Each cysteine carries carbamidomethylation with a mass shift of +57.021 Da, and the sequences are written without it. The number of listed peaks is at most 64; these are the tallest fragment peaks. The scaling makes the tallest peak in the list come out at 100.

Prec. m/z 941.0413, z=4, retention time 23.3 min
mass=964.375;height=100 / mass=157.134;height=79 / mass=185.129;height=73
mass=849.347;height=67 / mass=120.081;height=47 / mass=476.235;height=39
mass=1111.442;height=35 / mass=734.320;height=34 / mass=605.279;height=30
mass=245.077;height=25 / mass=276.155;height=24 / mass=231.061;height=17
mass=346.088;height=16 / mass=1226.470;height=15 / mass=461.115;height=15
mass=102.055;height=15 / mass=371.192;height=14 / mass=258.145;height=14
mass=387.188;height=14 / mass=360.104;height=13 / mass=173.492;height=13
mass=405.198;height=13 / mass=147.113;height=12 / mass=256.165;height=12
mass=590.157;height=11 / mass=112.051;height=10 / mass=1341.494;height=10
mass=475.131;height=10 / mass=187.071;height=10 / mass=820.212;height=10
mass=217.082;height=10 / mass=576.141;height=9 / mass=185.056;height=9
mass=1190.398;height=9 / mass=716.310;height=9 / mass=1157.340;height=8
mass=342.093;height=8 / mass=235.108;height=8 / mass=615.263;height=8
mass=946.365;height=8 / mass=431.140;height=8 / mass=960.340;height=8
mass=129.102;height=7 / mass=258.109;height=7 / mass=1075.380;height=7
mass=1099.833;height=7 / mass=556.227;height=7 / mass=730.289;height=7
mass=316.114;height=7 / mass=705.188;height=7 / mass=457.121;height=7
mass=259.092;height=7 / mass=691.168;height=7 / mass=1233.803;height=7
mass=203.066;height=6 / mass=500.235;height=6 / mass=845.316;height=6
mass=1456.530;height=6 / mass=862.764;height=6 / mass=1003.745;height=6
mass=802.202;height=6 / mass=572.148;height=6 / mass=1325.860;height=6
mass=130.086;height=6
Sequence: LAADEDDDDDDEEDDDEDDDDDDFDDEEAEEK, carrying a calcium ion in place of two protons (+37.947 Da) at an undetermined site (90%)
Identified fragments: 964.375 -> y8; 157.134 -> a2; 185.129 -> b2; 849.347 -> y7; 120.081 -> imm(F); 476.235 -> y4; 1111.442 -> y9; 734.320 -> y6; 605.279 -> y5; 245.077 -> int(DE); 276.155 -> y2; 231.061 -> int(DD); 346.088 -> int(DDD); 1226.470 -> y10; 461.115 -> int(DDDD); 102.055 -> imm(E); 371.192 -> b4; 258.145 -> y2-H2O; 387.188 -> y3-H2O; 360.104 -> int(DED); 405.198 -> y3; 147.113 -> y1; 256.165 -> b3; 1341.494 -> y11; 475.131 -> int(DEDD); 187.071 -> int(AD); 217.082 -> int(DE-CO); 1190.398 -> b11; 716.310 -> y6-H2O; 1157.340 -> y19^2; 342.093 -> int(DED-H2O); 615.263 -> b6; 946.365 -> y8-H2O; 431.140 -> int(ADED); 960.340 -> b9; 129.102 -> y1-H2O; 258.109 -> int(AAD); 1075.380 -> b10; 1099.833 -> y18^2; 556.227 -> y9^2; 730.289 -> b7; 316.114 -> int(ADE); 259.092 -> int(EE); 203.066 -> int(DD-CO); 500.235 -> b5; 845.316 -> b8; 1456.530 -> y12; 862.764 -> y14^2; 130.086 -> y1-NH3

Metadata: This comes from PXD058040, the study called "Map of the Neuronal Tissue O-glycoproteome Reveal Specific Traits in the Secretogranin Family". Sample from Homo sapiens. Serum-free conditioned medium was reduced, alkylated and trypsin-digested. GAG-glycopeptides were enriched by SAX, desalted, and depolymerised with chondroitinase ABC and/or heparinase II/III. Samples were run by nanoLC C18 on an Orbitrap Fusion in positive mode with stepped-energy HCD (20–40%). Recorded for this sample: strain: SH-SY5Y; material: conditioned culture medium (secretome); genotype: wild type; medium: serum-free RPMI. Proteins were proteolysed with trypsin. These are HCD spectra acquired on Orbitrap Fusion.